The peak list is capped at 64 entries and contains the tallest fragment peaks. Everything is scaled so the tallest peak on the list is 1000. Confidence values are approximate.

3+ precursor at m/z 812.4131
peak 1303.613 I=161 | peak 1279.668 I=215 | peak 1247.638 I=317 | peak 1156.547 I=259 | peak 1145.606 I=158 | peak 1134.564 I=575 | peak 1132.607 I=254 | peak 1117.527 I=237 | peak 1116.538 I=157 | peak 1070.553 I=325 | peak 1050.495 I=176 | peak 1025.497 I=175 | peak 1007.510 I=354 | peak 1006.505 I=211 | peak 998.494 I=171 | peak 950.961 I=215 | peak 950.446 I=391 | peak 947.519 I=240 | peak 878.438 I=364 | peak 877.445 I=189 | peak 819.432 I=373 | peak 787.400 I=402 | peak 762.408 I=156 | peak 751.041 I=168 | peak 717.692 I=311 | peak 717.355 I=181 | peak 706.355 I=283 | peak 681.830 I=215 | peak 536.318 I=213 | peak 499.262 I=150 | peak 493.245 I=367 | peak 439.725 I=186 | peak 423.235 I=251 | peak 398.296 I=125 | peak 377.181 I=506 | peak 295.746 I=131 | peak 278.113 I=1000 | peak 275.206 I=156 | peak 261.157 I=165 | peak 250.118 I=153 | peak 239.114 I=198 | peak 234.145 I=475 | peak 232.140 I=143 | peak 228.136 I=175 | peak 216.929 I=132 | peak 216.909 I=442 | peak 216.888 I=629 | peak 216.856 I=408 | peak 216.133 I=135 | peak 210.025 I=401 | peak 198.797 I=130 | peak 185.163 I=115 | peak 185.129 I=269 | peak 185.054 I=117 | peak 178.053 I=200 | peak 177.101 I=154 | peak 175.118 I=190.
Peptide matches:
1. AITHLNNNFMFGQKLNVC[+57.0215]VSK: 0.99
Elemental formula: C107H171N31O30S2
Calculated mass: 2434.2250 Da
Mass error: -3.1 ppm
Share of listed intensity explained: 40%
Backbone bonds with an ion: 13 of 20
Taxon: Homo sapiens
Observed mass: 2434.217 Da
Stretches of unproven order: A1-I2, G12-Q13, N16-V17, C18-V19, S20-K21
Fragment ions: [(185.13, "b2"), (216.13, "y2-H2O"), (234.15, "y2"), (423.24, "b4"), (439.73, "b8++"), (493.25, "y4"), (536.32, "b5"), (706.36, "y6"), (717.36, "y18+++"), (717.69, "y18+++ 13C"), (751.04, "y19+++"), (819.43, "y7"), (878.44, "b8"), (947.52, "y8"), (950.45, "y16++"), (998.49, "y17-NH3++"), (1007.51, "b9-H2O"), (1025.50, "b9"), (1117.53, "y19-NH3++"), (1132.61, "y10"), (1156.55, "b10"), (1279.67, "y11"), (1303.61, "b11")]

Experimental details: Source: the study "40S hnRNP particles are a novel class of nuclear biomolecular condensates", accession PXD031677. organism=Homo sapiens. Enzymatic digestion was performed using trypsin.